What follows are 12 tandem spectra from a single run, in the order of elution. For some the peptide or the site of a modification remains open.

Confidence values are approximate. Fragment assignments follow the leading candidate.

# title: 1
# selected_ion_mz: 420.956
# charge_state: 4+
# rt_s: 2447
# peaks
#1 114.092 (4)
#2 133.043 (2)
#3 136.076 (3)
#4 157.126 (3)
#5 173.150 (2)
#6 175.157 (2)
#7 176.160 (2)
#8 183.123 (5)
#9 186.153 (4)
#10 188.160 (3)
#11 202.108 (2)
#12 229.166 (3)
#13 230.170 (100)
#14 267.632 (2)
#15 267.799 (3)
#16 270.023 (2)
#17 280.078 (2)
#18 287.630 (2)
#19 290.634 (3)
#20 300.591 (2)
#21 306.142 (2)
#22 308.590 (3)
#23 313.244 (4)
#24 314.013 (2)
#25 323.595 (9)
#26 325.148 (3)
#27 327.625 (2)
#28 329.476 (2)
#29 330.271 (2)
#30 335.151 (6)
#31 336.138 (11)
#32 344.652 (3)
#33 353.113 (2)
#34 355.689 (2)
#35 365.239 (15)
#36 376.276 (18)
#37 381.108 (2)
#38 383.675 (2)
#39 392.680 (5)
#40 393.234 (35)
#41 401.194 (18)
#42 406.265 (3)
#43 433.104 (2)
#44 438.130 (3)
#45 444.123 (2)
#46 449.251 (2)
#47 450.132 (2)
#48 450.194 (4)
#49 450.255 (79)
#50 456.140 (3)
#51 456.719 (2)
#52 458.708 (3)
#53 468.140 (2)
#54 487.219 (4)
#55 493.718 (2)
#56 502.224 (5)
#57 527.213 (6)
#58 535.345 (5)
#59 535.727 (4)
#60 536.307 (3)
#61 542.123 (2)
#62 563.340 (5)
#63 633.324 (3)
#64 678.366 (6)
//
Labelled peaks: no ion series assigned
Plausible peptides: unknown

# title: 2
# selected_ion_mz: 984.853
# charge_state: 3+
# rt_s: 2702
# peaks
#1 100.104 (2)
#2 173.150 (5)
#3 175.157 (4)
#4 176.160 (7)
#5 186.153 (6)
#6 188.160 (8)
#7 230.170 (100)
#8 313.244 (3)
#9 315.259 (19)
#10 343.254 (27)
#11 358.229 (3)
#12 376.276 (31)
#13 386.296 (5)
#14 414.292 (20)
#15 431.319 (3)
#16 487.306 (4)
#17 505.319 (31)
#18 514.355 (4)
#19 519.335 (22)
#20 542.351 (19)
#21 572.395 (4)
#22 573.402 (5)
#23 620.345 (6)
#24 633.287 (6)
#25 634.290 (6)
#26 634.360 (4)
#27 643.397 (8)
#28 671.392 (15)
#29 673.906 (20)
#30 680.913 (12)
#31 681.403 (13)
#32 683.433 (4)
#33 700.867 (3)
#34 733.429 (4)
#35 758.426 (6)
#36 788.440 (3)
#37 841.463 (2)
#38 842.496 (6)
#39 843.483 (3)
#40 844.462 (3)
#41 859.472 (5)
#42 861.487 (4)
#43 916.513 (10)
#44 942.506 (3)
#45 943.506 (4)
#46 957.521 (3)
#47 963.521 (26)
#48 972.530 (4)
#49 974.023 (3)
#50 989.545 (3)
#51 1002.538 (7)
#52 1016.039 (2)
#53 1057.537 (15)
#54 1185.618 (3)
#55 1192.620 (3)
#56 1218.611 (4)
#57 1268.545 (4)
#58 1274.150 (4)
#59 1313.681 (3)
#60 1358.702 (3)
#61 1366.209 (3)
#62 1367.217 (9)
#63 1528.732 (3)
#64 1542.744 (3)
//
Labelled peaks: no ion series assigned
Plausible peptides: no reliable match

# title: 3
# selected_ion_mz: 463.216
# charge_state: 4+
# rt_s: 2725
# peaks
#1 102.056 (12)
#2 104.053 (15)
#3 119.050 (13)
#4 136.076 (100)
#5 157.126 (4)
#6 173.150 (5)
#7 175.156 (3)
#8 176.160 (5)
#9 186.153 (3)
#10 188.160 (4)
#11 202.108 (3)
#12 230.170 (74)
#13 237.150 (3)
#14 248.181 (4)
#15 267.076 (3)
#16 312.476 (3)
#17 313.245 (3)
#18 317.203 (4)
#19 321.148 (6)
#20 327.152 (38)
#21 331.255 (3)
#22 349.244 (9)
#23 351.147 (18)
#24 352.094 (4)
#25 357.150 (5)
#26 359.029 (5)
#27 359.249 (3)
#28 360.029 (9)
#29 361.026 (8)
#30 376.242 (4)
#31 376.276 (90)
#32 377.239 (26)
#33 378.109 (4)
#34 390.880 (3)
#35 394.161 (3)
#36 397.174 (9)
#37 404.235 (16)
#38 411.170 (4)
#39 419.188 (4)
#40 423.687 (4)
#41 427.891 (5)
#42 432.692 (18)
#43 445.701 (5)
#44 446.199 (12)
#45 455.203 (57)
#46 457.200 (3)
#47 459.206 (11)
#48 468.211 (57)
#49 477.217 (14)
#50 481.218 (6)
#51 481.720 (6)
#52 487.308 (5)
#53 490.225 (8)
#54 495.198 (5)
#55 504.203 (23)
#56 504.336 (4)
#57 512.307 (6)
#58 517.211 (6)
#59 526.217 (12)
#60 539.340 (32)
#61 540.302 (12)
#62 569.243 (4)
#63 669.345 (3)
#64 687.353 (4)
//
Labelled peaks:
376.276: y1
539.340: y2
419.188: y4 2+
377.239: b1
540.302: b2
669.345: b3
359.249: y1-NH3
349.244: a1
512.307: a2
102.056: imm E
104.053: imm M
136.076: imm Y
230.170: intact tag
Plausible peptides:
#1 (tmt)-FYEGTADEMYK(tmt) plus a calcium ion in place of two protons (+37.947 Da), site not determined (probable, 90%)
Species: Mus musculus

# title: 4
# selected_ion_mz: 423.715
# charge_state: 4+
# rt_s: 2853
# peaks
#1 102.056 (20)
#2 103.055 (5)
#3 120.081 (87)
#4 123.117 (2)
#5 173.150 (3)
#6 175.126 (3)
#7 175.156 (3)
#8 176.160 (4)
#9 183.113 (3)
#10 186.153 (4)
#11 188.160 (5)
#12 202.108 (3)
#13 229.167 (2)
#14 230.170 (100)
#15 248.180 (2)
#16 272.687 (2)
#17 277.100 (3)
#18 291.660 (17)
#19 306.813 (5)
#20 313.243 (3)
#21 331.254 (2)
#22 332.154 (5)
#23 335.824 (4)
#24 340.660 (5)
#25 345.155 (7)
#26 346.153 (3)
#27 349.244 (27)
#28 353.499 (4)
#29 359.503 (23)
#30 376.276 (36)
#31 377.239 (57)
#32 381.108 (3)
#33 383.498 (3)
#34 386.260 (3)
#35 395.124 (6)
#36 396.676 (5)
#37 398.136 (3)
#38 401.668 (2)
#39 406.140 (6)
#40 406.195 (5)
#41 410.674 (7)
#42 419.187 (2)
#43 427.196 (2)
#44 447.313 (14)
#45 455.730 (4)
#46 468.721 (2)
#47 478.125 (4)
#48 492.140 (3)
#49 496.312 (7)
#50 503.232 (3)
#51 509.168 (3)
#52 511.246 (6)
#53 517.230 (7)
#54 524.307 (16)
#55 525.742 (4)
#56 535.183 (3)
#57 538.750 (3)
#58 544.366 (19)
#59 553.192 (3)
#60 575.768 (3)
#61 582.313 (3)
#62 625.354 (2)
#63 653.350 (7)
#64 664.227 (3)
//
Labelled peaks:
376.276: y1
447.313: y2
544.366: y3
272.687: y3 2+
406.195: y5 2+
455.730: y6 2+
377.239: b1
524.307: b2
653.350: b3
340.660: y4-NH3 2+
511.246: y7-H2O 2+
575.768: y8-H2O 2+
349.244: a1
496.312: a2
625.354: a3
102.056: imm E
120.081: imm F
230.170: intact tag
Plausible peptides:
#1 (tmt)-FFEEVNDPAK(tmt) with a calcium ion in place of two protons (+37.947 Da) (unlocalised) (probable, 90%)
Species: Mus musculus

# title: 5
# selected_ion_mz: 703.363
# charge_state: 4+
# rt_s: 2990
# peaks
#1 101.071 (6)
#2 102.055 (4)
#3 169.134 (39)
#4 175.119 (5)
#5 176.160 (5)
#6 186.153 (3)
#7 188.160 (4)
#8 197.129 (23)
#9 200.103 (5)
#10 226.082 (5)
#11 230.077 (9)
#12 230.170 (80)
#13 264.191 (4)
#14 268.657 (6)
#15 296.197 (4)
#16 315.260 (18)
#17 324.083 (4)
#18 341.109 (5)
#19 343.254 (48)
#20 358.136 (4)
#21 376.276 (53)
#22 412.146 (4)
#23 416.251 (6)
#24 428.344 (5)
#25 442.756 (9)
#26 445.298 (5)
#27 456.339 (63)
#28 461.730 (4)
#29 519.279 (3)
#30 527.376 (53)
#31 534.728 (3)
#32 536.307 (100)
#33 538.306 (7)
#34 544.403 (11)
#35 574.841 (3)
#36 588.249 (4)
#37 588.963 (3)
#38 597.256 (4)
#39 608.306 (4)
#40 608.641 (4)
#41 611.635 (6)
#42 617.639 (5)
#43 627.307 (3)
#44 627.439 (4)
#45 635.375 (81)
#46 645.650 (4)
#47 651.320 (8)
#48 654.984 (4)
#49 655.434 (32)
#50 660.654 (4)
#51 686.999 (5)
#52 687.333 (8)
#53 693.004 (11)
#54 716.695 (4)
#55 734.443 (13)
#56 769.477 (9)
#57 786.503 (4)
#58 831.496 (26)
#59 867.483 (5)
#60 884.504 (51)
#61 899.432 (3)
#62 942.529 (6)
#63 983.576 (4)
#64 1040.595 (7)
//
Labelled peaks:
376.276: y1
536.307: y2
268.657: y2 2+
635.375: y3
734.443: y4
831.496: y5
416.251: y5 2+
627.307: y9 2+
343.254: b1
456.339: b2
527.376: b3
655.434: b4
769.477: b5
884.504: b6
983.576: b7
1040.595: b8
519.279: y2-NH3
867.483: b6-NH3
315.260: a1
428.344: a2
627.439: a4
169.134: internal-PV-CO
197.129: internal-PV
200.103: internal-AQ
230.077: internal-ND
296.197: internal-PVV
358.136: internal-QND
101.071: imm Q
102.055: imm E
230.170: intact tag
Plausible peptides:
#1 (tmt)-IIAQNDVGLSETSPASEPVVC(cam)K(tmt) plus a calcium ion in place of two protons (+37.947 Da), site not determined (probable, 90%)
Species: Mus musculus

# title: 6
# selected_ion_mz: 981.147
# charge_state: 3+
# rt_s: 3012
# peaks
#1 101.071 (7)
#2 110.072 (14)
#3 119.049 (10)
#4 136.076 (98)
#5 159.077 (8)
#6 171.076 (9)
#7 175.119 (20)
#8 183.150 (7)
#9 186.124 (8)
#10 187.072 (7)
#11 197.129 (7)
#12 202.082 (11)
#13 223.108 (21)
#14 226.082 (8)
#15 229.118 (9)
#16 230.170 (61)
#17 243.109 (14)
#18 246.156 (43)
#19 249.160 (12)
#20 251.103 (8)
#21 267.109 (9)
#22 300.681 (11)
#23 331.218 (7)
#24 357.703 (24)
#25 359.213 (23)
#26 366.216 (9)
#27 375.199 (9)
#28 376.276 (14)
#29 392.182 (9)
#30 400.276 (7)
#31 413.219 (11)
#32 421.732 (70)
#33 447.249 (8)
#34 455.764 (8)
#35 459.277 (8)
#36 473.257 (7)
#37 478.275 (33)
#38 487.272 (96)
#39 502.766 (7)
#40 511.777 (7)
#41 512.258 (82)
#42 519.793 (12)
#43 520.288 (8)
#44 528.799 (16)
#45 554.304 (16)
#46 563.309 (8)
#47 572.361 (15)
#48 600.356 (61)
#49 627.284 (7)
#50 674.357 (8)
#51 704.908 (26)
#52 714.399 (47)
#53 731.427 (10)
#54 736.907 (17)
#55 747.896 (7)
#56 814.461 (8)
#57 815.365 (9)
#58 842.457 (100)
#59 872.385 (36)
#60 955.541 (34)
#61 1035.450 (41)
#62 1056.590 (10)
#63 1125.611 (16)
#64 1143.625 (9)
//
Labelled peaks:
175.119: y1
246.156: y2
375.199: y3
512.258: y4
627.284: y5
815.365: y7
872.385: y8
1035.450: y9
359.213: b1
487.272: b2
600.356: b3
714.399: b4
842.457: b5
955.541: b6
1056.590: b7
1143.625: b8
1125.611: b8-H2O
331.218: a1
459.277: a2
572.361: a3
814.461: a5
159.077: internal-AS
187.072: internal-DA
202.082: internal-SN
223.108: internal-SY-CO
229.118: internal-ID
243.109: internal-NQ
251.103: internal-SY
267.109: internal-HE
392.182: internal-YID
101.071: imm Q
110.072: imm H
136.076: imm Y
230.170: intact tag
Plausible peptides:
#1 (tmt)-EQINQLTSYIDASNVYGSTDHEAR via the M+1 peak (confident, 99%)
PTMs: a TMT 6/10/11-plex tag on the N-terminus
Explained intensity: 70%
Species: Mus musculus
Residues the ladder does not order: Y9-V15, S18-T19

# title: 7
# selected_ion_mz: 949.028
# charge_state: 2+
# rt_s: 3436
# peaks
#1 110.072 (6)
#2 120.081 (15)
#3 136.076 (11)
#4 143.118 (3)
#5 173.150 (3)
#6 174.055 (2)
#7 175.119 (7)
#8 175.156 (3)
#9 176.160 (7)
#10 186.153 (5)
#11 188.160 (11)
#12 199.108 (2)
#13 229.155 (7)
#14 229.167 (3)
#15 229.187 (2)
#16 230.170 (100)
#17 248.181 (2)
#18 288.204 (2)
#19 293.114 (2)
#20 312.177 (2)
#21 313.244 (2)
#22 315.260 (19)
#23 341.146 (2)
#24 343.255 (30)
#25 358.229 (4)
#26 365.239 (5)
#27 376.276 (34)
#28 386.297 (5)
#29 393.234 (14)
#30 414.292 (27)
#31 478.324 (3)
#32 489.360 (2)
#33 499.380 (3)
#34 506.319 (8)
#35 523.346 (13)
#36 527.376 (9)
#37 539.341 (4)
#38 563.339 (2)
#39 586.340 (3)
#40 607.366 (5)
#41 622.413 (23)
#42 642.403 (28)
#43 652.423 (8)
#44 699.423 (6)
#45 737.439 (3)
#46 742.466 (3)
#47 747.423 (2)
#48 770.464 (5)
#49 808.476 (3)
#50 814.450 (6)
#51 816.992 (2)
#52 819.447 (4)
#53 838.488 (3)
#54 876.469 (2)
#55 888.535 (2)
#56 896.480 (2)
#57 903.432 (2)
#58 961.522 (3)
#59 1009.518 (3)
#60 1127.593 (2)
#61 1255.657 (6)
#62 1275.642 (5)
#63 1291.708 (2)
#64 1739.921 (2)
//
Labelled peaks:
376.276: y1
523.346: y2
622.413: y3
737.439: y4
808.476: y5
1127.593: y7
1255.657: y9
343.255: b1
414.292: b2
527.376: b3
642.403: b4
699.423: b5
770.464: b6
1275.642: b10
506.319: y2-NH3
1009.518: y6-NH3
315.260: a1
386.297: a2
499.380: a3
742.466: a6
120.081: imm F
230.170: intact tag
Plausible peptides:
#1 (tmt)-LALDGATW(diox)ADVFK(tmt) (probable, 90%)
PTMs: a TMT 6/10/11-plex tag on the N-terminus, dioxidation on W8 and a TMT 6/10/11-plex tag on K13
Explained intensity: 68%
Species: Mus musculus
Residues the ladder does not order: T7-W8

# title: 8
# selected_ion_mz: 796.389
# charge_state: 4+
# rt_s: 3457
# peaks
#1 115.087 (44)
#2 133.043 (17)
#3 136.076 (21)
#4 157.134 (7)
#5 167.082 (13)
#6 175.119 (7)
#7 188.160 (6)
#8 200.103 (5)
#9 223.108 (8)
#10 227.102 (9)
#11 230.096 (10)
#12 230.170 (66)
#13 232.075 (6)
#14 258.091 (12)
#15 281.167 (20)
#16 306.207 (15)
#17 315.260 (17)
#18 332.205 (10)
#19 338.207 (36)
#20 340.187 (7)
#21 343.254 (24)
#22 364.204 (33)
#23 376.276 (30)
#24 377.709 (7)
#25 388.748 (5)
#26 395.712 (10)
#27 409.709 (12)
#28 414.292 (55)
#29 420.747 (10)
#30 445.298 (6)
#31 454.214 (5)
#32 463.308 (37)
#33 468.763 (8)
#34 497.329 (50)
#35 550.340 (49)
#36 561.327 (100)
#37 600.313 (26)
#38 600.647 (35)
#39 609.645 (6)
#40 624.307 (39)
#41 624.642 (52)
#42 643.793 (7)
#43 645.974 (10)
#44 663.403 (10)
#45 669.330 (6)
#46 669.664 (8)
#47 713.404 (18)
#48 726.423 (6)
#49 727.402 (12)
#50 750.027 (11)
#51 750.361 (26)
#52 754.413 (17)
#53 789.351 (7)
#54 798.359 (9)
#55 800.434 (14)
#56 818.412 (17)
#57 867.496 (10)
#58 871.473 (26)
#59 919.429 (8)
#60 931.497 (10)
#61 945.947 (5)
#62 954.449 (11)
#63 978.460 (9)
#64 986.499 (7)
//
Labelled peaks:
376.276: y1
463.308: y2
550.340: y3
713.404: y4
800.434: y5
871.473: y6
643.793: y9 2+
798.359: y12 2+
954.449: y16 2+
343.254: b1
414.292: b2
561.327: b3
818.412: b5
931.497: b6
445.298: y2-H2O
789.351: y12-H2O 2+
497.329: b3-CH4SO
754.413: b5-CH4SO
867.496: b6-CH4SO
315.260: a1
200.103: internal-AGA
133.043: imm C(cam)
136.076: imm Y
230.170: intact tag
Plausible peptides:
#1 (tmt)-IAM(ox)PC(cam)LC(cam)AIAGALPPDYVDASYSSK(tmt) with a calcium ion in place of two protons (+37.947 Da); the site is not settled (probable, 90%)
Species: Mus musculus

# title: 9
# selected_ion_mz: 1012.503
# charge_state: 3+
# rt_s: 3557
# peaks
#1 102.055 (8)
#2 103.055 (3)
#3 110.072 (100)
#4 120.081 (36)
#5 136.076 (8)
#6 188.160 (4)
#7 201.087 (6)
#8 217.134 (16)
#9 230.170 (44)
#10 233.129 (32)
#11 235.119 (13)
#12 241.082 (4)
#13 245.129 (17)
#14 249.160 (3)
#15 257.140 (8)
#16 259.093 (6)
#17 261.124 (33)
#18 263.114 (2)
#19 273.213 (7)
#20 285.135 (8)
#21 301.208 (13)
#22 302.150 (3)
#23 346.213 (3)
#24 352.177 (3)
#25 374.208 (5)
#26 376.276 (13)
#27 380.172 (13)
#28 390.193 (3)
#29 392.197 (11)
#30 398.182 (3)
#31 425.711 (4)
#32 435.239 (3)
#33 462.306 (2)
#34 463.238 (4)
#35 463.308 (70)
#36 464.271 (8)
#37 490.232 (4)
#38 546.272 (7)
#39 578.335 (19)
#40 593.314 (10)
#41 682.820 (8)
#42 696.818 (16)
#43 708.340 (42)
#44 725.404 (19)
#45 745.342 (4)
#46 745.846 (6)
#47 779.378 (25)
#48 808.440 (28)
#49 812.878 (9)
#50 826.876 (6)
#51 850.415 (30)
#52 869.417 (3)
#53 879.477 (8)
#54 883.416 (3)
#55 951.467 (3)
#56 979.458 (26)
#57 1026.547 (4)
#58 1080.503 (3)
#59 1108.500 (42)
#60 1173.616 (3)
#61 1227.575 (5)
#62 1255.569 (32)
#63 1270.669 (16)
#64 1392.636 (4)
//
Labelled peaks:
376.276: y1
463.308: y2
578.335: y3
725.404: y4
808.440: y5
879.477: y6
1026.547: y7
1173.616: y8
1270.669: y9
301.208: b1
464.271: b2
593.314: b3
708.340: b4
779.378: b5
850.415: b6
979.458: b7
1108.500: b8
1255.569: b9
1392.636: b10
696.818: b10 2+
745.342: b11 2+
826.876: b12 2+
883.416: b13 2+
273.213: a1
951.467: a7
1080.503: a8
1227.575: a9
201.087: internal-AE
217.134: internal-PF-CO
233.129: internal-PY-CO
235.119: internal-HP
241.082: internal-EE-H2O
245.129: internal-PF
257.140: internal-FH-CO
259.093: internal-EE
261.124: internal-PY
285.135: internal-FH
302.150: internal-FAT(-h2o)
374.208: internal-PYI
392.197: internal-PFF
398.182: internal-HPY
546.272: internal-PFFAT(-h2o)
102.055: imm E
110.072: imm H
120.081: imm F
136.076: imm Y
230.170: intact tag
745.846: b11 2+ 13C
Plausible peptides:
#1 (tmt)-AYEDAAEEFHPYIPFFAT(-h2o)FDSK(tmt) (probable, 90%)
PTMs: a TMT 6/10/11-plex tag on the N-terminus, dehydration on T18 and a TMT 6/10/11-plex tag on K22
Explained intensity: 92%
Species: Mus musculus
Residues the ladder does not order: none

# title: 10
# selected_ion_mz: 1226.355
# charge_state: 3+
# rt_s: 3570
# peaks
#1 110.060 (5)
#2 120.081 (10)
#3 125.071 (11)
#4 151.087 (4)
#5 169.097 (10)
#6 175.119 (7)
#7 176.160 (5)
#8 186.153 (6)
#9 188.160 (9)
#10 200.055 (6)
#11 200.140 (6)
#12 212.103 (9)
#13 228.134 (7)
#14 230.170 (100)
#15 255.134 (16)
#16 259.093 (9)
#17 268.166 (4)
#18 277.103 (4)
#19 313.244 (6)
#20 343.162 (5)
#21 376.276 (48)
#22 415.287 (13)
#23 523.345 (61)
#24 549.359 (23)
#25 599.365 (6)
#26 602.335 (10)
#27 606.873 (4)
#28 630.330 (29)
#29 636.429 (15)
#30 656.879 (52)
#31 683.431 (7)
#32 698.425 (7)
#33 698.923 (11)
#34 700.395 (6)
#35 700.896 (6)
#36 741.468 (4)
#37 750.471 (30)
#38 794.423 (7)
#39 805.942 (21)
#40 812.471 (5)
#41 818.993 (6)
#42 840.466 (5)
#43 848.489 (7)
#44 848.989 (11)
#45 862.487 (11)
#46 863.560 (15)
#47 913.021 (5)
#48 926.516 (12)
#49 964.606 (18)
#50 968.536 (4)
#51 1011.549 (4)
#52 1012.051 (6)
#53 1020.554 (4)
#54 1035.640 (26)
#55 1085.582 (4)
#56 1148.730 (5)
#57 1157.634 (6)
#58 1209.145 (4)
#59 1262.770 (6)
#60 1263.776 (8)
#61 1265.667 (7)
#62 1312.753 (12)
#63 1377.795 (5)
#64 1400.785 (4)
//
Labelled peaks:
376.276: y1
523.345: y2
636.429: y3
750.471: y4
863.560: y5
964.606: y6
1035.640: y7
1148.730: y8
1262.770: y9
1377.795: y10
630.330: b3
840.466: b5
599.365: b6 2+
1312.753: b7
656.879: b7 2+
700.395: b8 2+
805.942: b10 2+
862.487: b11 2+
926.516: b12 2+
1020.554: b14 2+
1011.549: b14-H2O 2+
1012.051: b14-NH3 2+
1085.582: b15-NH3 2+
602.335: a3
812.471: a5
200.140: internal-NI-CO
212.103: internal-PN
228.134: internal-NI
343.162: internal-LDN
683.431: internal-PLK(tmt)D
120.081: imm F
230.170: intact tag
700.896: b8 2+ 13C
1263.776: y9 13C
Plausible peptides:
#1 (tmt)-DGK(succ)PLK(tmt)DSPNIQTSFLDNIATLNIFK(tmt) (probable, 85%)
PTMs: a TMT 6/10/11-plex tag on the N-terminus, succinylation on K3, a TMT 6/10/11-plex tag on K6 and a TMT 6/10/11-plex tag on K26
Explained intensity: 72%
Species: Mus musculus
Residues the ladder does not order: D1-K3, P4-L5, P9-N10, T13-S14, F15-L16

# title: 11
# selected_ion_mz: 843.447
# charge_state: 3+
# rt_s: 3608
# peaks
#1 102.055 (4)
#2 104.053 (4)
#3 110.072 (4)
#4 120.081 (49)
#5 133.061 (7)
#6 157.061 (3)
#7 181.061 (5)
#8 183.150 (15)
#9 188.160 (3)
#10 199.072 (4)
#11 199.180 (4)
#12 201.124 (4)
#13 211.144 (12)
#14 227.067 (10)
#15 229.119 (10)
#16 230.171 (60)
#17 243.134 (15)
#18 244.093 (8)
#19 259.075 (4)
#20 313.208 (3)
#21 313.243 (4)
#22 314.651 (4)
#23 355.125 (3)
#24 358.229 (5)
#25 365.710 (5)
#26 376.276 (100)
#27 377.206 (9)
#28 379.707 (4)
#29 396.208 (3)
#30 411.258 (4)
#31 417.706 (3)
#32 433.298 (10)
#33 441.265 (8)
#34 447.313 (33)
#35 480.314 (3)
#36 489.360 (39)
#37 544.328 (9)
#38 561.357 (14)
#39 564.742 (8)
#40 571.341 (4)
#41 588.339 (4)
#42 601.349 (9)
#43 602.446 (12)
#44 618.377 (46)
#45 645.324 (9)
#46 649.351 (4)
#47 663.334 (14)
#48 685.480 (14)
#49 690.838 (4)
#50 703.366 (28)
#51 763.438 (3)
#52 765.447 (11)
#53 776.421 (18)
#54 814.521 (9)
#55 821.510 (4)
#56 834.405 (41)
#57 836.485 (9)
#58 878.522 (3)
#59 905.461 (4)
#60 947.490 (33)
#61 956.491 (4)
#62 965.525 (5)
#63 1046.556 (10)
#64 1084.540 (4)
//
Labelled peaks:
376.276: y1
489.360: y2
602.446: y3
878.522: y5
358.229: b1
588.339: b3
703.366: b4
834.405: b5
947.490: b6
1046.556: b7
685.480: y4-CH4SO
814.521: y5-CH4SO
102.055: imm E
104.053: imm M
230.171: intact tag
Plausible peptides:
#1 (tmt)-QMVDMLVESSSNVEM(ox)ILK(tmt) via the M+1 peak (confident, 98%)
PTMs: a TMT 6/10/11-plex tag on the N-terminus, oxidation on M15 and a TMT 6/10/11-plex tag on K18
Explained intensity: 46%
Species: Mus musculus
Residues the ladder does not order: M2-V3, E8-V13, E14-M15

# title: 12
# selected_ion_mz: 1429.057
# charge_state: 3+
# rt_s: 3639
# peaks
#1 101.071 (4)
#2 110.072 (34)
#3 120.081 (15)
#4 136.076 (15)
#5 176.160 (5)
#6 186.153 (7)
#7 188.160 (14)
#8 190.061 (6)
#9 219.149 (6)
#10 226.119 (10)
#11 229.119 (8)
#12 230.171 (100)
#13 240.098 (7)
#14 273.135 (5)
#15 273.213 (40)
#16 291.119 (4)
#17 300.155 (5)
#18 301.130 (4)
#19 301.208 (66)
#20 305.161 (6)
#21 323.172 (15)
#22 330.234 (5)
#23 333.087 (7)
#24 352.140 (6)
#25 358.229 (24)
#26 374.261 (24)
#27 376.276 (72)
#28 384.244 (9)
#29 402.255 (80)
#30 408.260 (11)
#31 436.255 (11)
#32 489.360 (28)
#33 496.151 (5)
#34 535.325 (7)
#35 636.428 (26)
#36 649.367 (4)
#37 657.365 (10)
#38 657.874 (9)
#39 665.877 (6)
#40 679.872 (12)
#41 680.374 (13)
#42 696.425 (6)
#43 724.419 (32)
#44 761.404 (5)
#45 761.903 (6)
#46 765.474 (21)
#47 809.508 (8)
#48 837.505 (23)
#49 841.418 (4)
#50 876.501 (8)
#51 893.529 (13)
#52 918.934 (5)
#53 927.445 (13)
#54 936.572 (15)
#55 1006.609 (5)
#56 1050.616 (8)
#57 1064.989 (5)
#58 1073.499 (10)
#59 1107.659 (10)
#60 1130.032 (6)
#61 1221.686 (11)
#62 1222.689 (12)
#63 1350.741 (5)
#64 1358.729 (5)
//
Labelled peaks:
376.276: y1
489.360: y2
636.428: y3
765.474: y4
893.529: y5
1006.609: y6
1107.659: y7
1222.689: y8
1350.741: y9
301.208: b1
402.255: b2
724.419: b5
837.505: b6
936.572: b7
1050.616: b8
1221.686: b10
1358.729: b11
679.872: b11 2+
761.404: b12 2+
841.418: b13 2+
927.445: b15 2+
1073.499: b17 2+
1130.032: b18 2+
876.501: y5-NH3
384.244: b2-H2O
918.934: b15-NH3 2+
1064.989: b17-NH3 2+
273.213: a1
374.261: a2
696.425: a5
809.508: a6
226.119: internal-PQ
229.119: internal-VE
273.135: internal-HY-CO
300.155: internal-VEA
301.130: internal-HY
323.172: internal-PPQ
333.087: internal-C(cam)GD
436.255: internal-PPQI
496.151: internal-YC(cam)GD
535.325: internal-PPQIV
649.367: internal-PPQIVN
101.071: imm Q
110.072: imm H
120.081: imm F
136.076: imm Y
230.171: intact tag
680.374: b11 2+ 13C
761.903: b12 2+ 13C
Plausible peptides:
#1 (tmt)-ATPPQIVNGNHYC(cam)GDYELFVEAVEQDTLQEFLK(tmt) via the M+2 peak (confident, 99%)
PTMs: a TMT 6/10/11-plex tag on the N-terminus, carbamidomethylation on C13 and a TMT 6/10/11-plex tag on K33
Explained intensity: 87%
Species: Mus musculus
Residues the ladder does not order: P3-Q5, G9-N10, G14-D15, Y16-E17, F19-E24

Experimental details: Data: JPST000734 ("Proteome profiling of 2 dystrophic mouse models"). Sample from Mus musculus. The sample: strain: C57BL/6 background; material: tibialis anterior muscle; health: mixed: healthy and Duchenne muscular dystrophy models; multiplexed genotypes: wild type, mdx, mdx52 (3 mice each); fraction: IEF fraction 27. Protease used: trypsin. The fragmentation method was HCD, and the measurements were made on Q Exactive.